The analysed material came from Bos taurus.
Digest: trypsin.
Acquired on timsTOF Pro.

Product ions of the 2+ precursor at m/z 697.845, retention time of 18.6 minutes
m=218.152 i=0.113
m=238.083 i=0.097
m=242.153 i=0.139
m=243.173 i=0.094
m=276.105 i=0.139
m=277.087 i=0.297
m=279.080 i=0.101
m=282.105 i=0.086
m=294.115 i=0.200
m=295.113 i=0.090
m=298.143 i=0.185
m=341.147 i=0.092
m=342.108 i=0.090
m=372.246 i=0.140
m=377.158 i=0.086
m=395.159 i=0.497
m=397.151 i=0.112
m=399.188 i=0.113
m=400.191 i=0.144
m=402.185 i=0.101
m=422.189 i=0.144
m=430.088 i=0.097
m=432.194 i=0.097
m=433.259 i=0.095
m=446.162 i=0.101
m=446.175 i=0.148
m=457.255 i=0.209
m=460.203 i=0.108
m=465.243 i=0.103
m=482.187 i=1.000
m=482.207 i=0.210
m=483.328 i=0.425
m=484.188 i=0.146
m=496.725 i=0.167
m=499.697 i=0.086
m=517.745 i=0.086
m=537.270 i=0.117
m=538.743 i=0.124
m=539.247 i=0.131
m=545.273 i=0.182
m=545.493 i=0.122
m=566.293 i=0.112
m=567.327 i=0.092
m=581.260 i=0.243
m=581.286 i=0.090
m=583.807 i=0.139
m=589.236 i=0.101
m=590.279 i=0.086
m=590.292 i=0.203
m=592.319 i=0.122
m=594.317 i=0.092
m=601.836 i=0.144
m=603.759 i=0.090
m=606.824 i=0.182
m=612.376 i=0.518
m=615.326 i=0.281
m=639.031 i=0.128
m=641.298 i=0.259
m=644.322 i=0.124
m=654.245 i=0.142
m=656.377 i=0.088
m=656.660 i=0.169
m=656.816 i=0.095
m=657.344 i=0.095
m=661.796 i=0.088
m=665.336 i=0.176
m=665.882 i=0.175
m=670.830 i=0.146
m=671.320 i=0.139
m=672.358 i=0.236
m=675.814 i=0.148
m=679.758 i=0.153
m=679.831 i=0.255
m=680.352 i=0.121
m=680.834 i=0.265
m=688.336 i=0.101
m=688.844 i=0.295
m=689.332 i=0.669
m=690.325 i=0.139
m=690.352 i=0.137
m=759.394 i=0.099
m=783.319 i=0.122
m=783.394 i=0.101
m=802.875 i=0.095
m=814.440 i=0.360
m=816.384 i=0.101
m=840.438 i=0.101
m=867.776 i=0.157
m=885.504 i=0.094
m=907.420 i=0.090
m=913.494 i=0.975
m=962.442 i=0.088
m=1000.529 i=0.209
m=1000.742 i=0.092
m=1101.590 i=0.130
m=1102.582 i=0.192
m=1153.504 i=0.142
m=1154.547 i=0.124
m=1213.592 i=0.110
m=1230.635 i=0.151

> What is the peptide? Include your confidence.
* IQKLESDVSTQM(+15.99): 99%

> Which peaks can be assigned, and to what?
294.115 y2, 395.159 y3, 482.187 y4, 581.260 y5, 783.319 y7, 641.298 y11++, 242.153 b2, 483.328 b4, 612.376 b5, 814.440 b7, 913.494 b8, 457.255 b8++, 1000.529 b9, 1101.590 b10, 615.326 b11++, 277.087 y2-NH3, 885.504 a8, 688.844 p-H2O++, 689.332 p-NH3++